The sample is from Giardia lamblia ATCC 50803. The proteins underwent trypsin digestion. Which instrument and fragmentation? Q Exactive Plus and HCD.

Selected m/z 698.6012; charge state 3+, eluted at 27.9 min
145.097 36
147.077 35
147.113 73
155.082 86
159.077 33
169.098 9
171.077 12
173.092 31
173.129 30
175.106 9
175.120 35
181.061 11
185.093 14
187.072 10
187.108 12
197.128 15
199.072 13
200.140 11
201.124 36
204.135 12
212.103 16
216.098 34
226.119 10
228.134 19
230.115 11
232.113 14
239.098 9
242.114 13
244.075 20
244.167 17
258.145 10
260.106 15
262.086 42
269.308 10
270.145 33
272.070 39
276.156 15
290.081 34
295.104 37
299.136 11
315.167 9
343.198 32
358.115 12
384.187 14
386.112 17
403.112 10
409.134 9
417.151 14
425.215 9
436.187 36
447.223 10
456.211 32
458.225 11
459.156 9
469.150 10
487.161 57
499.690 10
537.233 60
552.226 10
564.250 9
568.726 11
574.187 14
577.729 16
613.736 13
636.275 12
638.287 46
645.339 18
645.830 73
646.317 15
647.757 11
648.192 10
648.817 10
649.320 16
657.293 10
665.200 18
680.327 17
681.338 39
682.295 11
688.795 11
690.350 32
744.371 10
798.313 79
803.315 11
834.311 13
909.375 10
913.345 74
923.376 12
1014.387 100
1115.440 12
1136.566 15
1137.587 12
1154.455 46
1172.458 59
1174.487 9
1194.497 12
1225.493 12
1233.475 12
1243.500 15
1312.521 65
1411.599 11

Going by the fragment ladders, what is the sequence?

The precursor has m/z 698.6012 and charge 3+, which gives a neutral mass of 2092.782 Da.

y ladder, read from the C-terminal end, beginning with water plus a proton (19.018):
y1 147.113: +128.095 = K
y2 276.156: +129.043 = E
y3 436.187: +160.031 = C(+57.02)
y4 537.233: +101.046 = T
y5 638.287: +101.054 = T
y6 798.313: +160.026 = C(+57.02)
y7 913.345: +115.032 = D
y8 1014.387: +101.042 = T
y9 1115.440: +101.053 = T
y10 1172.458: +57.018 = G
y11 1243.500: +71.042 = A
Remainder from the last y ion to MH+: 850.29 = a gap, left open

b series (read from the N-terminus; start 1.007, a proton):
b2 290.081: +289.074 = a gap, perhaps C(+57.02) + E
b? 665.200: +375.119 = a gap, left open

Between the cleavages of b 665.200 and y 1243.500, by the precursor mass: 186.10 = a gap, perhaps W, or S + V

These singly charged ions give only part of the sequence: [289.074 Da][375.119 Da][186.10 Da]AGTTDC[+57.0215]TTC[+57.0215]EK.

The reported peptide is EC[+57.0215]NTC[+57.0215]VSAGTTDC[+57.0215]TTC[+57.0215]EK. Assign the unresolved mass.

EC[+57.0215] weighs 289.073, for the gap of 289.074.
NTC[+57.0215] weighs 375.121, for the gap of 375.119.
VS weighs 186.100, for the gap of 186.10.
Peptide mass: 2092.781 Da (calculated).

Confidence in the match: secure, 99%
Fragment assignments: y1 = 147.113; int SA = 159.077; int VS-H2O = 169.098; int VS = 187.108; int AGT-H2O = 212.103; int NT = 216.098; int AGT = 230.115; int C[+57.0215]V-CO = 232.113; y2-H2O = 258.145; int C[+57.0215]V = 260.106; a2 = 262.086; b2-H2O = 272.070; y2 = 276.156; b2 = 290.081; int VSAG = 315.167; b3-H2O = 386.112; y3 = 436.187; b4-H2O = 487.161; y4 = 537.233; y10-H2O++ = 577.729; y11-NH3++ = 613.736; y5 = 638.287; b5 = 665.200; y6 = 798.313; y7 = 913.345; y8 = 1014.387; y9 = 1115.440; y10-H2O = 1154.455; y10 = 1172.458; y11-H2O = 1225.493; y11 = 1243.500; y12-H2O = 1312.521; y13-H2O = 1411.599